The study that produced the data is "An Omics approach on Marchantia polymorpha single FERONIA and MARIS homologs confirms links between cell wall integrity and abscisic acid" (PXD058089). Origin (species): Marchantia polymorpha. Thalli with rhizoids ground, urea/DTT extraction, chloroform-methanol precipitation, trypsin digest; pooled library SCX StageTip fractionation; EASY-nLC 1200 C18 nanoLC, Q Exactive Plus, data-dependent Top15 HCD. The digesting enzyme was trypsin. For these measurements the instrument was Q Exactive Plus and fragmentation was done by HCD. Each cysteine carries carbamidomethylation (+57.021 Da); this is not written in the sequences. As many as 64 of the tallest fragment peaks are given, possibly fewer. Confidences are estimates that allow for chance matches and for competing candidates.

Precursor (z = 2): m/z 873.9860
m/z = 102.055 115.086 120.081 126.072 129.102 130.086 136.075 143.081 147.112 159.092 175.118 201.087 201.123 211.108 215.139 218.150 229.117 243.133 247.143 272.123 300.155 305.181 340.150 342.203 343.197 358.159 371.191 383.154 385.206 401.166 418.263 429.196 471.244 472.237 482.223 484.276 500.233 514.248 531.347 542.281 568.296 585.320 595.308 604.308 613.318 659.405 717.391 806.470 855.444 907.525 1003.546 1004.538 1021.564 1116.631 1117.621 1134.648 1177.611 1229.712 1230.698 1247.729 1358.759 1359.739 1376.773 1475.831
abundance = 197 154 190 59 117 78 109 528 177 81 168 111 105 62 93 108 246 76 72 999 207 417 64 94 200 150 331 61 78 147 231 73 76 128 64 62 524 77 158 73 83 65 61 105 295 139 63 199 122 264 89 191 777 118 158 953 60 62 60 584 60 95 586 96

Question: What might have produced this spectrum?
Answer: AAEVEILNTFQLLSAK [confident, 99%]

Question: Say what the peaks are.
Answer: 272.123 (b3); 1134.648 (y10); 1021.564 (y9); 1376.773 (y12); 1247.729 (y11); 143.081 (b2); 500.233 (b5); 305.181 (y3); 371.191 (b4); 613.318 (b6); 907.525 (y8); 229.117 (internal EV); 418.263 (y4); 300.155 (internal AEV); 343.197 (a4); 806.470 (y7); 102.055 (immonium E); 1004.538 (y9-NH3); 120.081 (immonium F); 147.112 (y1); 1117.621 (y10-NH3); 531.347 (y5); 115.086 (a2); 358.159 (internal EVE); 659.405 (y6); 472.237 (a5); 1116.631 (y10-H2O); 129.102 (y1-H2O); 201.087 (internal AE); 218.150 (y2); 201.123 (y2-NH3); 1475.831 (y13); 1359.739 (y12-NH3); 342.203 (internal VEI); 215.139 (internal EI-CO); 1003.546 (y9-H2O); 130.086 (y1-NH3); 471.244 (internal EVEI); 243.133 (internal EI); 429.196 (internal AEVE); 585.320 (a6); 482.223 (b5-H2O); 340.150 (internal EVE-H2O); 1229.712 (y11-H2O); 211.108 (internal EV-H2O); 595.308 (b6-H2O); 1230.698 (y11-NH3); 1358.759 (y12-H2O)